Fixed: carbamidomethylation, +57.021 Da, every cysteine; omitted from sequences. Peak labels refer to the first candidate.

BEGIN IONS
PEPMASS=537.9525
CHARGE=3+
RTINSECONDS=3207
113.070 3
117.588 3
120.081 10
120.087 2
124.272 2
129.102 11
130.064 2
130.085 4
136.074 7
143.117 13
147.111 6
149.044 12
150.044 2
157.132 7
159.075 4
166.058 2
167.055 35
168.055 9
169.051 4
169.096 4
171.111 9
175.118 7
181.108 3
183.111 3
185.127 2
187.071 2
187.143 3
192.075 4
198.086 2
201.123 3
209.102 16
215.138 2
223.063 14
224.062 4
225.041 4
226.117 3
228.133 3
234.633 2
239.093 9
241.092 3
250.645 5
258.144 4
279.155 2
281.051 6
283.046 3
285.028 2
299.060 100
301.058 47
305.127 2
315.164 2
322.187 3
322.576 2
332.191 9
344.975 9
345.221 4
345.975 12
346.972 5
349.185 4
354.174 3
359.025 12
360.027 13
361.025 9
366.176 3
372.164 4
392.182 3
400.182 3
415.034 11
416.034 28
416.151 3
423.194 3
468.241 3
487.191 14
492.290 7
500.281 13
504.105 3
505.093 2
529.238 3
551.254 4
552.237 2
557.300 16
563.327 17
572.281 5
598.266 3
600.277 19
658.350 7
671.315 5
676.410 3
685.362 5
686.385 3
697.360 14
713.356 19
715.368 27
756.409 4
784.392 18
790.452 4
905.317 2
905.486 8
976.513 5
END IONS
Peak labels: 147.111 = y1+, 332.191 = y3+, 500.281 = y5+, 250.645 = y5++, 557.300 = y6+, 279.155 = y6++, 658.350 = y7+, 715.368 = y8+, 563.327 = y12++, 209.102 = b2+, 372.164 = b3+, 487.191 = b4+, 600.277 = b5+, 713.356 = b6+, 784.392 = b7+, 129.102 = y1-H2O+, 130.085 = y1-NH3+, 258.144 = y2-NH3+, 315.164 = y3-NH3+, 697.360 = y8-H2O+, 349.185 = y8-H2O++, 181.108 = a2+, 572.281 = a5+, 685.362 = a6+, 226.117 = internal GPA, 354.174 = internal PAGQ, 392.182 = internal YDL, 416.151 = internal HYD, 529.238 = internal HYDL, 136.074 = imm(Y)
Suggested sequence: AHYDLLAIGTGPAGQK
Conf.: confident, 99%
Modified residues: none; Chemical formula: C72H114N20O22; Calculated mass: 1610.8417 Da; Error: -3.7 ppm; Explained intensity: 34%; Cleavages seen: 12 of 15; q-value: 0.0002; Species: Nitrospira moscoviensis
Probably mixed in: VADNIAFGLR (2+), giving 171.111 = b2+, 175.118 = y1+, 345.221 = y3+, 400.182 = b4+, 492.290 = y4+, 676.410 = y6+, 790.452 = y7+, 976.513 = y9+

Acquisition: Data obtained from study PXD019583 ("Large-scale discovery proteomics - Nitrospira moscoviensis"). The sample is from Nitrospira moscoviensis. Experimental condition: run type: fraction series; strain: M-1; genome: NZ_CP011801.1; material: cells; medium: NOB mineral salts medium with nitrite; setting: membrane bioreactor, steady state; extract: soluble protein fraction, high pH reversed-phase fractionated; fraction: high pH fraction 5. Digestion protease: trypsin. The mass spectrometer used for acquisition was Q Exactive.